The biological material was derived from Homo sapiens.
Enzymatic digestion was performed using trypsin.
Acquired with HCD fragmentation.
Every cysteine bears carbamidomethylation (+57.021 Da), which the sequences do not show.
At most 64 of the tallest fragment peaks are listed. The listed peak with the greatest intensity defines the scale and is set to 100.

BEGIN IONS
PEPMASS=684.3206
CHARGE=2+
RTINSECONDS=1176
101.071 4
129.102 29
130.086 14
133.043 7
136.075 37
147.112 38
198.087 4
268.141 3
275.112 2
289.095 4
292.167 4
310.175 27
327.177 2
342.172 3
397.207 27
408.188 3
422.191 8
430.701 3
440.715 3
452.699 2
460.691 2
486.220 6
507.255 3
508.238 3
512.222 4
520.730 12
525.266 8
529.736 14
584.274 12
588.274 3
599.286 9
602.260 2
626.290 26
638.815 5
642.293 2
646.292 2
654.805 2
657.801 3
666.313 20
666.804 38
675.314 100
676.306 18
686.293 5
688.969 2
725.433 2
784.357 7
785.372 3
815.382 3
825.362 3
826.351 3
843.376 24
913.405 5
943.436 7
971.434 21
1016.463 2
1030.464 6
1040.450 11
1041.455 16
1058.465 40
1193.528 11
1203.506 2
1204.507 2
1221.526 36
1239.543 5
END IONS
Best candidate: [Acetyl]-QRQEVCQSYK (confidence 0.99)
PTMs: acetylation on the N-terminus
Molecular formula: C56H90N18O20S
Calculated monoisotopic mass: 1366.6299 Da
Source protein: Annexin A6 (ANXA6, P08133)
Residues: 54-63
Protein's organism: Homo sapiens
Order not fixed by the main ion series: none
Peaks accounted for:
147.112 y1+
310.175 y2+
397.207 y3+
525.266 y4+
784.357 y6+
913.405 y7+
1041.455 y8+
599.286 y9++
327.177 b2+
584.274 b4+
342.172 b5++
843.376 b6+
422.191 b6++
971.434 b7+
486.220 b7++
1058.465 b8+
529.736 b8++
1221.526 b9+
129.102 y1-H2O+
130.086 y1-NH3+
292.167 y2-H2O+
507.255 y4-H2O+
508.238 y4-NH3+
666.313 b5-NH3+
825.362 b6-H2O+
826.351 b6-NH3+
1040.450 b8-H2O+
520.730 b8-H2O++
1203.506 b9-H2O+
1204.507 b9-NH3+
602.260 b9-H2O++
815.382 a6+
943.436 a7+
1030.464 a8+
1193.528 a9+
675.314 prec-H2O++
289.095 internal CQ
101.071 imm. Q
133.043 imm. C(cam)
136.075 imm. Y